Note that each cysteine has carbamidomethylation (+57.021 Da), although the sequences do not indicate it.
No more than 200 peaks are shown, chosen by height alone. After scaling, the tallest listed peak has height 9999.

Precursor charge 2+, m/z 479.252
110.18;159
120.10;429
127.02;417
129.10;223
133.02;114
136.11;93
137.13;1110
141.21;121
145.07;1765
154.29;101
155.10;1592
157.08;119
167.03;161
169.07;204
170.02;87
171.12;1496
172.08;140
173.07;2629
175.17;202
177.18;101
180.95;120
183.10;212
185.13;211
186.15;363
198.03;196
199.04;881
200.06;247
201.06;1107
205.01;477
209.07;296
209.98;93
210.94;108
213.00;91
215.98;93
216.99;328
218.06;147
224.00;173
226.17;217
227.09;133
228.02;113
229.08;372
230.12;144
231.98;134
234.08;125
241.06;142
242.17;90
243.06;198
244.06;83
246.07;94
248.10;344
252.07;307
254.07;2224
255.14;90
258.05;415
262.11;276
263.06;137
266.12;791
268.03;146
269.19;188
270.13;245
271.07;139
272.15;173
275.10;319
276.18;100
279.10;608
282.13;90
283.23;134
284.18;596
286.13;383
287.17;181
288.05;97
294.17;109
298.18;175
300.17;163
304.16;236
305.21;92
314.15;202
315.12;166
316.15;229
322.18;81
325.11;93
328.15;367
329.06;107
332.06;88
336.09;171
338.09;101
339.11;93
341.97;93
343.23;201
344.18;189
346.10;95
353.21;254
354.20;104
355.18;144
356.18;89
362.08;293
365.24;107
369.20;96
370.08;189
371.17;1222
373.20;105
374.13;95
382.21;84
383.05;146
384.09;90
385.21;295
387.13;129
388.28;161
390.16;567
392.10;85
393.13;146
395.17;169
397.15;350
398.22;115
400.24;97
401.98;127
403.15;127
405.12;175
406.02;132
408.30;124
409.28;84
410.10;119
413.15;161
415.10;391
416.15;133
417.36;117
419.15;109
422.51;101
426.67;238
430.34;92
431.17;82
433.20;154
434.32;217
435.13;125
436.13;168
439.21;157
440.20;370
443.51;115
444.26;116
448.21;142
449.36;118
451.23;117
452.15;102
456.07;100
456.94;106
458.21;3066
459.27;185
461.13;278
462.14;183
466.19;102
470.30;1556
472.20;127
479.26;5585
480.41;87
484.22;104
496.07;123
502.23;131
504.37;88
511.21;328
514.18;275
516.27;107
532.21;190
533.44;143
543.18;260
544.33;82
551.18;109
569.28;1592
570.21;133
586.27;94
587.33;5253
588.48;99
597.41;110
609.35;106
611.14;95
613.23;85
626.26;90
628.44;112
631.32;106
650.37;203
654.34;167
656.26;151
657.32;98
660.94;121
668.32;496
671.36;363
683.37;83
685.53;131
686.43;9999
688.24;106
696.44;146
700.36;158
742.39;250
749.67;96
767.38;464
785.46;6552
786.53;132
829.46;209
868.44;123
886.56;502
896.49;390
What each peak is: 284.18 y2 +EK(+8), 371.17 y3 +S, 458.21 y4 +S, 587.33 y5 +E, 686.43 y6 +V, 785.46 y7 +V, 886.56 y8 +T, 173.07 b2 +AT, 137.13 y1-18, 266.12 y2-18, 440.20 y4-18, 668.32 y6-18, 767.38 y7-18, 254.07 b3-18, 145.07 a2, 155.10 y1 or b2-18, 569.28 b6-18 or y5-18, 470.30 precursor-18^2+, 459.27 y4 M+1, 588.48 y5 M+1, 786.53 y7 M+1
Call: ATVVESSEK(+8)
Probability: 99%
Calculated monoisotopic mass: 956.4906 Da
Explained intensity: 52%
Cleavages seen: 7 of 8
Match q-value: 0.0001
Protein match: 14-3-3 protein gamma (YWHAG, P61981)

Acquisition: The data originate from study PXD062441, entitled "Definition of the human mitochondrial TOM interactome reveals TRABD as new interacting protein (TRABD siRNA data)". The biological source of the sample is Homo sapiens. The sample: strain: HEK293 Flp-In T-REx; material: whole cell lysate; medium: SILAC DMEM high glucose with 10% dialyzed FBS; time: 72 h after siRNA transfection; silac mix: TRABD siRNA versus non-targeting siRNA. The protease here was trypsin. How were the spectra acquired? On Orbitrap Ascend, using HCD. Fragments were measured at unit resolution, so match them within 0.5 m/z.